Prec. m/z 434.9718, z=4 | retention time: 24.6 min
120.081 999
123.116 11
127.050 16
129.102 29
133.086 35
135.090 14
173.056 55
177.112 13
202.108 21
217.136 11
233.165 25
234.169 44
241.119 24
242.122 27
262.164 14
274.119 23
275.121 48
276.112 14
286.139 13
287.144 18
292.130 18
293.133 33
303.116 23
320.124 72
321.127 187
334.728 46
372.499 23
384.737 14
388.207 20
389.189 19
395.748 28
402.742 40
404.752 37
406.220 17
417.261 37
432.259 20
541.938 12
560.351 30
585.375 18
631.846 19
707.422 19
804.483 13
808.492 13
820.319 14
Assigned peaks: [(432.259, "y4+"), (560.351, "y5+"), (707.422, "y6+"), (804.483, "y7+"), (402.742, "y7++"), (631.846, "y11++"), (541.938, "y14+++"), (120.081, "F immonium")]
Best hit: LDDMTKNDPFKARVS
Certainty: fairly confident, 90%
Mods: none | Monoisotopic mass: 1735.8563 Da | Precursor error: +1.0 ppm | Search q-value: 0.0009 | Protein match: Zyxin (ZYX, Q15942) | Protein positions: 155-169 | Protein's organism: Homo sapiens | Measured neutral mass: 1735.858 Da

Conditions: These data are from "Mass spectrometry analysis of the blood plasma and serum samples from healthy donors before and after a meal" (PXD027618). Origin (species): Homo sapiens. Serum mixed with guanidine hydrochloride; peptides separated from proteins by 10 kDa ultrafiltration; desalted on C18 SPE; nano-LC-MS/MS on Q Exactive HF, label-free. Sample details: material: blood serum; clinical group: healthy; extract: endogenous peptides (below 10 kDa ultrafiltrate, C18 desalted). The workflow contained no protease digestion step. Instrument: Q Exactive HF.